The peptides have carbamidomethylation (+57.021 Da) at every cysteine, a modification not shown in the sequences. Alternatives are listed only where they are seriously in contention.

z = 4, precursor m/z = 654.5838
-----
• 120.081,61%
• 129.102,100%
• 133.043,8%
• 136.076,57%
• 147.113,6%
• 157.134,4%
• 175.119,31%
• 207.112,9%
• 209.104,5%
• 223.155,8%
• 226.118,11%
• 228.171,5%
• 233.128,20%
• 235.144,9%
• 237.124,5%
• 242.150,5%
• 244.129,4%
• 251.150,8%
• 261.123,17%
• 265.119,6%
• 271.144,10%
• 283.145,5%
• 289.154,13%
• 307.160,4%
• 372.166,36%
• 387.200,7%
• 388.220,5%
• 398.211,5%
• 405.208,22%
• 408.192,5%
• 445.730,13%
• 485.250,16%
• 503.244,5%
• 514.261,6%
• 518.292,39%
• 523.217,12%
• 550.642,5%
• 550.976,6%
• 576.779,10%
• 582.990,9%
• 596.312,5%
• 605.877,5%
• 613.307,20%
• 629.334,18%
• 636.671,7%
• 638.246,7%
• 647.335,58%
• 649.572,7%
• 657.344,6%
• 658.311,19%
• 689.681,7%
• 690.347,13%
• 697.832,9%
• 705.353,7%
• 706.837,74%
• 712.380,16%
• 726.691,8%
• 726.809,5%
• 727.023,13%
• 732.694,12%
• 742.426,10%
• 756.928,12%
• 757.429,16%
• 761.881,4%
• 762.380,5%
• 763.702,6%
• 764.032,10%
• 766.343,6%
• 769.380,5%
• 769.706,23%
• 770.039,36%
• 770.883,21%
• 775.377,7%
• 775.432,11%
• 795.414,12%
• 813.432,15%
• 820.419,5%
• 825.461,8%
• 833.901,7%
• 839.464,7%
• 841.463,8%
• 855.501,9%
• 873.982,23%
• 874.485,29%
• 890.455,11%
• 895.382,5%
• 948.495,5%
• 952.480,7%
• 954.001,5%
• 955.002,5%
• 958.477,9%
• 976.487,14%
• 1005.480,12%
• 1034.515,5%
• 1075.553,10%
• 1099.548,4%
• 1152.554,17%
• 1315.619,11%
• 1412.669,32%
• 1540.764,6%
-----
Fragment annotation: 706.837 = y11 2+; 120.081 = F immonium; 647.335 = y5; 136.076 = Y immonium; 518.292 = y4; 372.166 = b3; 1412.669 = y11; 175.119 = y1; 405.208 = y3; 770.883 = y12 2+; 613.307 = b5; 233.128 = internal PY-CO; 658.311 = y10 2+; 1152.554 = y9; 261.123 = internal PY; 712.380 = b6; 757.429 = y6-H2O; 485.250 = b4; 813.432 = b7; 976.487 = b8; 445.730 = y7 2+; 795.414 = b7-H2O; 523.217 = internal PYFD; 1005.480 = y8; 890.455 = y7; 1315.619 = y10; 775.432 = y6; 1075.553 = b9; 576.779 = y9 2+; 697.832 = y11-H2O 2+; 958.477 = b8-H2O; 207.112 = a2; 223.155 = internal HI-CO; 251.150 = internal HI; 638.246 = internal PYFDD; 952.480 = y15 2+; 387.200 = y3-H2O; 514.261 = y12 3+; 1540.764 = y12; 265.119 = internal TY; 766.343 = internal PYFDDK; 820.419 = y13 2+; 408.192 = internal PYF; 228.171 = internal VK; 209.104 = internal AH; 237.124 = internal TY-CO; 762.380 = y12-NH3 2+; 398.211 = b7-H2O 2+; 948.495 = a8; 503.244 = y8 2+; 242.150 = internal IQ; 388.220 = y6 2+; 761.881 = y12-H2O 2+; 307.160 = b5 2+; 244.129 = internal DK
Peptide call: YAHIQVTYVKPYFDDKELTER
Est. probability: 99%
Close rivals: none in contention
Theoretical neutral mass: 2614.3068 Da | Share of listed intensity explained: 62% | Bond coverage: 17 of 20 | From protein: Dedicator of cytokinesis protein 11 (DOCK11, Q5JSL3) | Residues: 1830-1850 | Organism: Homo sapiens | Order not fixed by the main ion series: Y1-H3, T19-E20

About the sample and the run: organism=Homo sapiens. The sample: clinical group: histologically normal; time: adult; material: natural killer cells; extract: basic reversed-phase peptide fractionation; method: basic reversed-phase fractionation, LTQ Orbitrap Elite; fraction: 02. Digestion protease: trypsin. Acquired with HCD fragmentation.